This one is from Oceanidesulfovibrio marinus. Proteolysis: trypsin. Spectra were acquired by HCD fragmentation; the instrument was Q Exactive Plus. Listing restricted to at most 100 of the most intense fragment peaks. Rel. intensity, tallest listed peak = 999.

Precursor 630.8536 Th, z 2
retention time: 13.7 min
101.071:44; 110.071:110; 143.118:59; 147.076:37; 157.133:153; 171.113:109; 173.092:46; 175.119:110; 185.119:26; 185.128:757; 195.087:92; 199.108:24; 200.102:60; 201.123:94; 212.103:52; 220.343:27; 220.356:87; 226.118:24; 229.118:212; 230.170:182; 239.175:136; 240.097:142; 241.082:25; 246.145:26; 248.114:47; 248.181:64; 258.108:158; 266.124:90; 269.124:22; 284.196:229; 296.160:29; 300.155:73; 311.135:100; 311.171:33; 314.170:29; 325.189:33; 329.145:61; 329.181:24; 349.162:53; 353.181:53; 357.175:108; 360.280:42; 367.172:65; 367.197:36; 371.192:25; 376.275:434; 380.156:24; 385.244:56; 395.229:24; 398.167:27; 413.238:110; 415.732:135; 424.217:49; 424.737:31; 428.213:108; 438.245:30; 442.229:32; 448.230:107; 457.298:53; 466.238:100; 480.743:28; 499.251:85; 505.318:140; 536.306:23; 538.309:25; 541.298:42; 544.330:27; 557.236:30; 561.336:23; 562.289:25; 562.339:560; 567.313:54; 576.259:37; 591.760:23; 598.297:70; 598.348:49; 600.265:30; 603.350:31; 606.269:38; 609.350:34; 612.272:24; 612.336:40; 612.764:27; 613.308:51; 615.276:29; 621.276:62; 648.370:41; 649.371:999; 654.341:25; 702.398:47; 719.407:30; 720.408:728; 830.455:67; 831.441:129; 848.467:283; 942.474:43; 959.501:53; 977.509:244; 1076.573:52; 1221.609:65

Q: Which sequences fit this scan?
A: IAVEQASGEK[+229.1629] - high, 99%

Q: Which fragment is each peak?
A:
101.071  immonium Q
143.118  AV-CO internal
157.133  a2
171.113  AV internal
185.128  b2
200.102  QA internal
201.123  VE-CO internal
229.118  VE internal
230.170  tag ion
240.097  EQ-H2O internal
258.108  EQ internal
284.196  b3
300.155  AVE internal
311.135  EQA-H2O internal
329.145  EQA internal
357.175  VEQ internal
376.275  y1
385.244  a4
395.229  b4-H2O
413.238  b4
415.732  y6-H2O^2+
424.737  y6^2+
428.213  AVEQ internal
480.743  y7-NH3^2+
505.318  y2
541.298  b5
544.330  y3-H2O
562.339  y3
612.336  b6
649.371  y4
702.398  y5-H2O
720.408  y5
830.455  y6-H2O
831.441  y6-NH3
848.467  y6
959.501  y7-H2O
977.509  y7
1076.573  y8